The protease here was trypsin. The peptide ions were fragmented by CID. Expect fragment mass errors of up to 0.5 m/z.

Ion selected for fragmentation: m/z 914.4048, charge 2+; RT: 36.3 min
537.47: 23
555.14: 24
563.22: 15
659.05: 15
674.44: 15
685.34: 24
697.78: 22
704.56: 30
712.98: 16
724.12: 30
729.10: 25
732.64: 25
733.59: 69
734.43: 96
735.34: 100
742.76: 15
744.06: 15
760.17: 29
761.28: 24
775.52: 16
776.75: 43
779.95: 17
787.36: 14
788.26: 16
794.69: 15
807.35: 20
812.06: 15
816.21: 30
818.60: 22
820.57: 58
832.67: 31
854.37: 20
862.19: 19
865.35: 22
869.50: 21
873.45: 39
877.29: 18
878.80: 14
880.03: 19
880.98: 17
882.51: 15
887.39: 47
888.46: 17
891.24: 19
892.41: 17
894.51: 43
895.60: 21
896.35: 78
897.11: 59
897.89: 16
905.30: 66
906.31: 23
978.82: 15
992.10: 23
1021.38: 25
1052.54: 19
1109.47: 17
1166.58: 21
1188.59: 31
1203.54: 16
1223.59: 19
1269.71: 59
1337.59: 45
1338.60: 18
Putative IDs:
1) TSSSGAGGGGGFSGGGNNMLR: 99%
Theoretical neutral mass: 1826.7966 Da | Mass error: -0.8 ppm | Bonds covered: 8 of 20 | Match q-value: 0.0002 | Observed mass: 1826.795 Da | Residues the ladder does not order: T1-S2, G5-A6, F12-R21
Fragment ions: 1052.54: y10, 1109.47: y11, 1166.58: y12, 1223.59: y13, 1337.59: y15, 733.59: y17++, 776.75: y18++, 820.57: y19++, 1338.60: y15 isotope